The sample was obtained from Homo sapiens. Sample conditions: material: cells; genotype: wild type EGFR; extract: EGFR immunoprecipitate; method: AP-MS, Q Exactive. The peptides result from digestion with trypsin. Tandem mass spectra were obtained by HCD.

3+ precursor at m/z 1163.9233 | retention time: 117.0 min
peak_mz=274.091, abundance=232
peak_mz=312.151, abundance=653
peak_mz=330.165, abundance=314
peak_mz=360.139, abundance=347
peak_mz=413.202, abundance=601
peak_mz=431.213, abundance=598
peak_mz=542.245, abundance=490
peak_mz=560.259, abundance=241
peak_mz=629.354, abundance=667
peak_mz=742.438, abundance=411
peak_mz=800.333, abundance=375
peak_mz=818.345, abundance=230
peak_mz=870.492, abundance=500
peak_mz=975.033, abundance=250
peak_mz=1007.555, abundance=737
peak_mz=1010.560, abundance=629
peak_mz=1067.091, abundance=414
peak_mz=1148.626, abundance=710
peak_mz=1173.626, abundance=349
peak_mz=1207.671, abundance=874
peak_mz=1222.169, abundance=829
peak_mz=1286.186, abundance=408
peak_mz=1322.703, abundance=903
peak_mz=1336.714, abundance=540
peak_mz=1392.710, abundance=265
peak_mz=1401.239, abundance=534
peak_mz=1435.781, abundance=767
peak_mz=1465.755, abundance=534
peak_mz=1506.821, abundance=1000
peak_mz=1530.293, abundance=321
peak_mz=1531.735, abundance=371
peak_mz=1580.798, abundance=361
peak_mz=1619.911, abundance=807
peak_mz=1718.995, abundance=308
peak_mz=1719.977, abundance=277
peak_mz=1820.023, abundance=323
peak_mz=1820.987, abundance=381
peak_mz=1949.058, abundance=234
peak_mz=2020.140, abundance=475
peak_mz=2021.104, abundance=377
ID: DTLTEEETQFYIAETVLAIDSIHQLGFIHR
Match probability: 99%
Theoretical neutral mass: 3488.7464 Da
Matched intensity: 87%
Backbone bonds with an ion: 22 of 29
Protein: Serine/threonine-protein kinase 38 (STK38, Q15208)
Precursor neutral mass: 3488.748 Da
Peaks accounted for: [(312.151, "b3-H2O"), (330.165, "b3"), (360.139, "int. TEE"), (413.202, "b4-H2O"), (431.213, "b4"), (542.245, "b5-H2O"), (560.259, "b5"), (629.354, "y5"), (742.438, "y6"), (800.333, "b7-H2O"), (818.345, "b7"), (870.492, "y7"), (975.033, "y17²⁺"), (1007.555, "y8"), (1010.560, "y18²⁺"), (1067.091, "y19²⁺"), (1148.626, "y20²⁺"), (1207.671, "y10"), (1222.169, "y21²⁺"), (1286.186, "y22²⁺"), (1322.703, "y11"), (1336.714, "y23²⁺"), (1392.710, "y24-NH3²⁺"), (1401.239, "y24²⁺"), (1435.781, "y12"), (1465.755, "y25²⁺"), (1506.821, "y13"), (1530.293, "y26²⁺"), (1580.798, "y27²⁺"), (1619.911, "y14"), (1718.995, "y15"), (1820.023, "y16"), (1949.058, "y17")]